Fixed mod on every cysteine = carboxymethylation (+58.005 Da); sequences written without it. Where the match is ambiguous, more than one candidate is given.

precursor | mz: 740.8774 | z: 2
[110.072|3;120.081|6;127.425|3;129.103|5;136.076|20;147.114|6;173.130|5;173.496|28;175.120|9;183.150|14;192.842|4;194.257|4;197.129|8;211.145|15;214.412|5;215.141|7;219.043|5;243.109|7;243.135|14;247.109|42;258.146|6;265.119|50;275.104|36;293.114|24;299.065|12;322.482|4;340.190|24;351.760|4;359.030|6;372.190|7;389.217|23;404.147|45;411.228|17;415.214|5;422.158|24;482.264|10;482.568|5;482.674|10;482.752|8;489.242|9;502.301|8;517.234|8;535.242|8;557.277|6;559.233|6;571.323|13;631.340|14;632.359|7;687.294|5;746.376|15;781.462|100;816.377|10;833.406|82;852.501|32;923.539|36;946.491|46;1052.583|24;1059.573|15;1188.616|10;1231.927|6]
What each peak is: 175.120 (y1), 219.043 (b2), 340.190 (int(PLE)), 411.228 (int(PLEA)), 482.264 (int(PLEAA)), 571.323 (y5), 781.462 (y7), 852.501 (y8), 923.539 (y9), 1052.583 (y10)
Suggested sequence: GCPLEAAPLPAEVR
Estimated confidence: very high
PTMs: only the fixed ones
Elemental formula: C64H105N17O21S
Calculated mass: 1479.7392 Da
Intensity explained: 27%
Species: Homo sapiens
Observed mass: 1479.740 Da
Apparently also in the isolation window: EYELLSDELNQK [z=2] - 147.114 (y1), 293.114 (b2), 389.217 (y3), 422.158 (b3), 502.301 (y4), 535.242 (b4), 746.376 (y6), 833.406 (y7), 946.491 (y8), 1059.573 (y9), 1188.616 (y10)

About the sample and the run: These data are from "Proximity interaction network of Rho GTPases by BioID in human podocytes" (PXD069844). The sample comes from Homo sapiens. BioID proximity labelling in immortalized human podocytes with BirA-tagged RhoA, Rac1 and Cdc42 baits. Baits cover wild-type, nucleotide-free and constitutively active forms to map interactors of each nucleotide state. Doxycycline-induced BirA-Rho GTPase, 50 uM biotin 16 h, RIPA lysis, streptavidin pulldown, gel stacking band, trypsin digestion, nanoLC 3 h gradient, Orbitrap Fusion HCD, Mascot search. Sample details: material: immortalized podocytes, streptavidin pulldown; treatment: BioID bait Rac1; genotype: wild type. Digestion of the proteins employed trypsin. The spectra were recorded on Orbitrap Fusion.